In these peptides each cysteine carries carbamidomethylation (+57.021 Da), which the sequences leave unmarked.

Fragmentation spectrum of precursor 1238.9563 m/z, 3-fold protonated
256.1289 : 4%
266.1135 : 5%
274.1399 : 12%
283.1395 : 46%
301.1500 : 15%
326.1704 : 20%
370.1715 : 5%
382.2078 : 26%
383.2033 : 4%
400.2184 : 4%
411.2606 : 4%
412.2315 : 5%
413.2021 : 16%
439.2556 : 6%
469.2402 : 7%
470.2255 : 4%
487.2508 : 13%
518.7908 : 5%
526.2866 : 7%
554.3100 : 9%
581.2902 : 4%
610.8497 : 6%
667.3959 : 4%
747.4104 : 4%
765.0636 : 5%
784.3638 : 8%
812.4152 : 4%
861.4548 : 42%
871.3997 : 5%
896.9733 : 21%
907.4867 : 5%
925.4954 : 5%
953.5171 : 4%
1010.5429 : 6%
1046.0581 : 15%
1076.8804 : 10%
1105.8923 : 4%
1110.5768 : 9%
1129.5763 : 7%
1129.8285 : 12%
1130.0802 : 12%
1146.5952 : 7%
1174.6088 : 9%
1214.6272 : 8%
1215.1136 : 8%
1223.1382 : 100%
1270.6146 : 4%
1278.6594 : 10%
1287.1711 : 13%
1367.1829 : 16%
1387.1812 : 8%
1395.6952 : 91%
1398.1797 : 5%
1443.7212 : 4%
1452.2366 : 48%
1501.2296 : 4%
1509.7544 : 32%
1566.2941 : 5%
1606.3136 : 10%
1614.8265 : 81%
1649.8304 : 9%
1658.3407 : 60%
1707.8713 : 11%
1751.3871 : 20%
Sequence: NVSVSPIDIGCQPGAEANIAPMCLLANVAHANRVR
Conf.: very high
Not ruled out: n/a
Mods: only the fixed ones
Formula: C156H260N50O49S3
Theoretical neutral mass: 3713.8552 Da
Precursor error: -2.2 ppm
Bonds covered: 24 of 34
Protein's organism: Homo sapiens
Precursor neutral mass: 3713.847 Da
Marked peaks:
y7++ 412.2315
y9++ 518.7908
y10++ 554.3100
y11++ 610.8497
y12++ 667.3959
y13++ 747.4104
y15++ 861.4548
y16++ 896.9733
y17++ 953.5171
y18++ 1010.5429
y19++ 1046.0581
y20++ 1110.5768
y22++ 1174.6088
y23++ 1223.1382
y24++ 1287.1711
y25++ 1367.1829
y26++ 1395.6952
y27++ 1452.2366
y28++ 1509.7544
y29++ 1566.2941
y30++ 1614.8265
y31++ 1658.3407
y32++ 1707.8713
y33++ 1751.3871
b3+ 301.1500
b4+ 400.2184
b5+ 487.2508
b8+ 812.4152
b9+ 925.4954
b12+ 1270.6146
y23-NH3++ 1214.6272
y24-NH3++ 1278.6594
y26-NH3++ 1387.1812
y27-NH3++ 1443.7212
y28-NH3++ 1501.2296
y30-NH3++ 1606.3136
y31-NH3++ 1649.8304
b3-H2O+ 283.1395
b4-H2O+ 382.2078
b5-H2O+ 469.2402
b5-NH3+ 470.2255
b9-H2O+ 907.4867
SVS-H2O internal 256.1289
SVS internal 274.1399
PID internal 326.1704
SPID internal 413.2021
PIDI internal 439.2556

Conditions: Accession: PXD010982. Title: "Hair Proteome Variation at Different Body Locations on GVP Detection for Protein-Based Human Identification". The biological material was derived from Homo sapiens. Sample conditions: material: hair. Proteins were digested with trypsin. Note that the data were acquired on Q Exactive with HCD fragmentation.